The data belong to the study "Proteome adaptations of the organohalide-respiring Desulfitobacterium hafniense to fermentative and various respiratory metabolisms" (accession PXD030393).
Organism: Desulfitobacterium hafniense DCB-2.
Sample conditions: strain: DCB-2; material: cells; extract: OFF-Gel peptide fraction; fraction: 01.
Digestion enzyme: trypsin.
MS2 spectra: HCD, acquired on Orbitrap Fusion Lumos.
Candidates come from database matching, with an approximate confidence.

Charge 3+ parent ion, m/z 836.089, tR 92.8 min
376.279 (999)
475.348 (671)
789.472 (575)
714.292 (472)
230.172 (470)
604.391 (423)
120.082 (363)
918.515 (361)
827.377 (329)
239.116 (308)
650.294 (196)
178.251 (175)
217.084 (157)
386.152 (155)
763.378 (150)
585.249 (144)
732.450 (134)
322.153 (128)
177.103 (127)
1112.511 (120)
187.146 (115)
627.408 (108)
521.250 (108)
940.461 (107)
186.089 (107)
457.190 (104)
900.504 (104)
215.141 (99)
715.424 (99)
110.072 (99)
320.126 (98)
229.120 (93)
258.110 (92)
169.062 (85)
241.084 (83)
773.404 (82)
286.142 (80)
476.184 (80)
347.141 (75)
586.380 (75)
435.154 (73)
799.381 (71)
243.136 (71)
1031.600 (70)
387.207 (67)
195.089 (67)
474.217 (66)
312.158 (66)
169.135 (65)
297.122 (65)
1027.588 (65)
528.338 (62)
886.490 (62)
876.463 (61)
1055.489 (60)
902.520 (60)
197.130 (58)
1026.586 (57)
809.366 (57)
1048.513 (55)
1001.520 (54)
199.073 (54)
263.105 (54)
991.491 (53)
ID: THM[+15.9949]AQEILDGFDTLEGQEVK[+229.1629]
Confidence: 0.98
Modifications: oxidation on M3 and a TMT 6/10/11-plex tag on K20
Formula: C105[13C]4H173N26[15N]O38S
Theoretical neutral mass: 2505.2260 Da
Backbone bonds with an ion: 16 of 19
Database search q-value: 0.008
Protein match: Lysine--tRNA ligase (lysS, B8FZE8)
Organism: Desulfitobacterium hafniense
Order not shown by the fragments: T1-H2, F11-T13
Fragment annotation: 110.072 (immonium H) | 120.082 (immonium F) | 186.089 (GQ internal) | 187.146 (TL-CO internal) | 197.130 (TL-H2O internal) | 199.073 (DT-H2O internal) | 215.141 (TL internal) | 217.084 (DT internal) | 229.120 (LD internal) | 230.172 (tag ion) | 239.116 (b2) | 243.136 (EI internal) | 258.110 (QE internal) | 263.105 (FD internal) | 286.142 (LDG internal) | 320.126 (DGF internal) | 322.153 (b3-CH4SO) | 347.141 (M[+15.9949]AQ internal) | 376.279 (y1) | 386.152 (b3) | 435.154 (DGFD internal) | 457.190 (b4) | 475.348 (y2) | 476.184 (M[+15.9949]AQE internal) | 521.250 (b5-CH4SO) | 585.249 (b5) | 586.380 (y3-H2O) | 604.391 (y3) | 650.294 (b6-CH4SO) | 714.292 (b6) | 715.424 (y4-NH3) | 732.450 (y4) | 763.378 (b7-CH4SO) | 789.472 (y5) | 799.381 (a7) | 809.366 (b7-H2O) | 827.377 (b7) | 876.463 (b8-CH4SO) | 900.504 (y6-H2O) | 918.515 (y6) | 940.461 (b8) | 991.491 (b9-CH4SO) | 1031.600 (y7) | 1048.513 (b10-CH4SO) | 1055.489 (b9) | 1112.511 (b10)